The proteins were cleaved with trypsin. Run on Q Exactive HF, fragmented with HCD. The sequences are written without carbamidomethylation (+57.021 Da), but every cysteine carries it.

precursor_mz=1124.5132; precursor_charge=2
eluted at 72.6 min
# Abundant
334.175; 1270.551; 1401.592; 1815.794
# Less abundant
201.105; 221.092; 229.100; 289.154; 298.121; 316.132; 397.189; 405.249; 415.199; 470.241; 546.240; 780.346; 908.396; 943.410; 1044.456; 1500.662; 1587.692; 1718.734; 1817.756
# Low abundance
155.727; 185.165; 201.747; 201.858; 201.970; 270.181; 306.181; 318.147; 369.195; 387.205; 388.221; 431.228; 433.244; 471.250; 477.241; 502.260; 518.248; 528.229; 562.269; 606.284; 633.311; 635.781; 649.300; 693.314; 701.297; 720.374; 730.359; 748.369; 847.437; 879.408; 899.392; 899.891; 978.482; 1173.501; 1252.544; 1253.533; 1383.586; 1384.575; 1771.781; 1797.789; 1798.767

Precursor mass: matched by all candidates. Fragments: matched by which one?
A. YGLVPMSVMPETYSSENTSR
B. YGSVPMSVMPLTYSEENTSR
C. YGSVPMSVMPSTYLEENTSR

A - YGLVPMSVMPETYSSENTSR. b and y ions that find a matching peak: 23 for A, 4 for B and 4 for C.

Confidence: almost certain
Fragment assignments:
mz,ion
201.105,PM-CO internal
221.092,b2
229.100,PM internal
270.181,GLV internal
298.121,PMS-H2O internal
306.181,a3
316.132,PMS internal
318.147,MSV internal
334.175,b3
405.249,a4
415.199,VPMS internal
433.244,b4
477.241,y4
546.240,PMSVM internal
606.284,y5
635.781,y11++
693.314,y6
701.297,y12++
720.374,a7
730.359,b7-H2O
748.369,b7
780.346,y7
847.437,b8
899.392,y16-H2O++
899.891,y16-NH3++
908.396,y16++
943.410,y8
978.482,b9
1044.456,y9
1173.501,y10
1252.544,y11-H2O
1253.533,y11-NH3
1270.551,y11
1383.586,y12-H2O
1384.575,y12-NH3
1401.592,y12
1500.662,y13
1587.692,y14
1718.734,y15
1771.781,b16
1797.789,y16-H2O
1798.767,y16-NH3
1815.794,y16